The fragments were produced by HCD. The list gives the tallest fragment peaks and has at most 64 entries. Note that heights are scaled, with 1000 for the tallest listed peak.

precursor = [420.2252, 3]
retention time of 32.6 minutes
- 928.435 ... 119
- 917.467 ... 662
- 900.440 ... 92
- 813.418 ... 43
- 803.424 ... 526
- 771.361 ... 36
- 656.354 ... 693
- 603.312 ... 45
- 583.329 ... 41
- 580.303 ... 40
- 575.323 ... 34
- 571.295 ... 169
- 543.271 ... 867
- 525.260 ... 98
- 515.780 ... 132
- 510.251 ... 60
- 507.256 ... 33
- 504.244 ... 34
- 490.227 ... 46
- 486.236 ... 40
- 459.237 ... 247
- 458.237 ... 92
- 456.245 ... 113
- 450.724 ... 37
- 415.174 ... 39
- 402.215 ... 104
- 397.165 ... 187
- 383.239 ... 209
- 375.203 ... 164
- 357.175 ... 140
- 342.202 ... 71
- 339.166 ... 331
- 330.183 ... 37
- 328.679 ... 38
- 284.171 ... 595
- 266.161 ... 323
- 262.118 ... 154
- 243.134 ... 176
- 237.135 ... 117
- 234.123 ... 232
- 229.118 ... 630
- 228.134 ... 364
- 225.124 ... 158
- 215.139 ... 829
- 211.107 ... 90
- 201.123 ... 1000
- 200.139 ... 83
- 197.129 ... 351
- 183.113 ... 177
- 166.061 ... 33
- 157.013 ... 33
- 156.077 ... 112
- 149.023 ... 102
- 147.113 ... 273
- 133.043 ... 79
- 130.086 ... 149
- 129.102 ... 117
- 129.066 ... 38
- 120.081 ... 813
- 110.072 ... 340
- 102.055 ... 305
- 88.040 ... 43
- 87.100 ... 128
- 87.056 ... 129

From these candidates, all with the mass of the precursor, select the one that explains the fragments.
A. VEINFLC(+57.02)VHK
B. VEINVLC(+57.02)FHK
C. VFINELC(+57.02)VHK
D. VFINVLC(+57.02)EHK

The answer is VEINFLC(+57.02)VHK, option A.

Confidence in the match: 99%
Assignments: 201.123 a2, 543.271 y4, 215.139 internal EI-CO, 120.081 imm. F, 656.354 y5, 917.467 y7, 229.118 b2, 284.171 y2, 803.424 y6, 228.134 internal IN, 110.072 imm. H, 339.166 internal EIN-H2O, 266.161 y2-H2O, 102.055 imm. E, 147.113 y1, 459.237 y7²⁺, 234.123 internal NF-CO, 383.239 y3, 397.165 internal C(+57.02)VH, 243.134 internal EI, 571.295 y9-H2O²⁺, 375.203 internal INF, 225.124 internal EI-H2O, 262.118 internal NF, 130.086 y1-NH3, 357.175 internal EIN, 515.780 y8²⁺, 87.056 imm. N, 129.102 y1-H2O, 237.135 internal VH, 456.245 b4, 402.215 y6²⁺, 525.260 y4-H2O, 900.440 y7-NH3, 211.107 b2-H2O, 200.139 internal IN-CO, 133.043 imm. C(cam), 342.202 b3, 510.251 internal LC(+57.02)VH, 603.312 b5, 580.303 y9²⁺, 328.679 y5²⁺, 450.724 y7-NH3²⁺, 575.323 a5, 504.244 internal EINF